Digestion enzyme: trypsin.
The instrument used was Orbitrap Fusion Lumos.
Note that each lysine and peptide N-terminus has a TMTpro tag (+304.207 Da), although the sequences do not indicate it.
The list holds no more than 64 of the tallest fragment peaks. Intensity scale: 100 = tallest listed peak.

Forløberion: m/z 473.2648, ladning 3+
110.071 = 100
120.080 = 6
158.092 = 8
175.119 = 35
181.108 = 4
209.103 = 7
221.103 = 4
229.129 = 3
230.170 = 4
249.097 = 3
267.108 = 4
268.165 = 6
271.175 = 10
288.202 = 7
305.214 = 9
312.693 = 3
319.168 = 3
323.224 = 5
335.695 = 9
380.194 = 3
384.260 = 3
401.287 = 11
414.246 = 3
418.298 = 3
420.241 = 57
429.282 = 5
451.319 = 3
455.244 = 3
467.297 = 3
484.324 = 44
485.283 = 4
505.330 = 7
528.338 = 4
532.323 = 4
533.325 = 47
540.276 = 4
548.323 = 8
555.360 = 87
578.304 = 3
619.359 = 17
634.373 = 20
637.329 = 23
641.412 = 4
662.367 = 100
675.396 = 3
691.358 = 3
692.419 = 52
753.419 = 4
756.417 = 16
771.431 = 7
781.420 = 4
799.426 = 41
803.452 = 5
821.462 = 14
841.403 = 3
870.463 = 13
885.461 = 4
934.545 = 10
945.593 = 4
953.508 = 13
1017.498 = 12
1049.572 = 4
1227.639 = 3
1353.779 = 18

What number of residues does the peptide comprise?
Its length is 9 residues.

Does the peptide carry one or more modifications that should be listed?
Yes, the peptide carries oxidation on M6.

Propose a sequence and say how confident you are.
DLEHAM(ox)LLR [99%]

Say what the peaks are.
175.119 = y1 +R | 288.202 = y2 +L | 401.287 = y3 +L | 548.323 = y4 +M(ox) | 619.359 = y5 +A | 756.417 = y6 +H | 885.461 = y7 +E | 420.241 = b1 +D | 533.325 = b2 +L | 662.367 = b3 +E | 799.426 = b4 +H | 870.463 = b5 +A | 1017.498 = b6 +M(ox) | 158.092 = y1-NH3 | 271.175 = y2-NH3 | 384.260 = y3-NH3 | 484.324 = y4-CH4SO | 555.360 = y5-CH4SO | 692.419 = y6-CH4SO | 821.462 = y7-CH4SO | 934.545 = y8-CH4SO | 781.420 = b4-H2O | 505.330 = a2 | 634.373 = a3 | 771.431 = a4 | 181.108 = internal-HA-CO | 209.103 = internal-HA | 249.097 = internal-EH-H2O | 267.108 = internal-EH | 380.194 = internal-LEH | 110.071 = imm H | 305.214 = whole tag